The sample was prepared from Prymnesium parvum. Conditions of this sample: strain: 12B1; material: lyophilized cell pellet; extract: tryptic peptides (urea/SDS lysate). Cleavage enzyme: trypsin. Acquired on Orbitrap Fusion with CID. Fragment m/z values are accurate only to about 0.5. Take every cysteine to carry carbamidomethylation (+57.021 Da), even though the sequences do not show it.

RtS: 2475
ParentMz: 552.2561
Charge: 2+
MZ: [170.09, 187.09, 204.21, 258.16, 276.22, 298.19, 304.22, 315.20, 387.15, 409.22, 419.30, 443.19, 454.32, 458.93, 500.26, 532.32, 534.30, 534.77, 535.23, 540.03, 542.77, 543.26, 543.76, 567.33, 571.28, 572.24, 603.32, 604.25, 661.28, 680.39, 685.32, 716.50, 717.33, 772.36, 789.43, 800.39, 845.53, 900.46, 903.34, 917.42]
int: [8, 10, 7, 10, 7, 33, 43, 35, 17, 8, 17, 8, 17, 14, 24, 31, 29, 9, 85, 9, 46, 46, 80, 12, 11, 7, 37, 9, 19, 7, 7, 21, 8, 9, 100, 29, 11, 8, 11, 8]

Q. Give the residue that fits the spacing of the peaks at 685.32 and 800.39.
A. The gap is 115.07, which matches aspartate (D), residue mass 115.03.

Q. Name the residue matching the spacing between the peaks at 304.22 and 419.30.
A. The gap is 115.08, which matches aspartate (D), residue mass 115.03.

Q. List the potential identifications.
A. WQQEIDER
Certainty: firm

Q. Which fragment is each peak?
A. 789.43 -> y6, 542.77 -> parent-H2O++, 304.22 -> y2, 315.20 -> b2, 298.19 -> b2-NH3, 532.32 -> y4, 800.39 -> b6, 661.28 -> y5, 419.30 -> y3, 772.36 -> y6-NH3 or a6, 917.42 -> y7, 443.19 -> b3, 900.46 -> y7-NH3, 685.32 -> b5, 572.24 -> b4

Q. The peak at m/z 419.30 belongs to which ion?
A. Assignment for m/z 419.30: y3, i.e. the last 3 residues (DER), charge 1+.

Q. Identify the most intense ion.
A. m/z 789.43 is assigned as y6, that is, the last 6 residues (QEIDER), charge 1+.

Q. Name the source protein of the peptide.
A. TOG domain-containing protein (AB1Y20_017393, A0AB34JNA8), residues 501 to 508.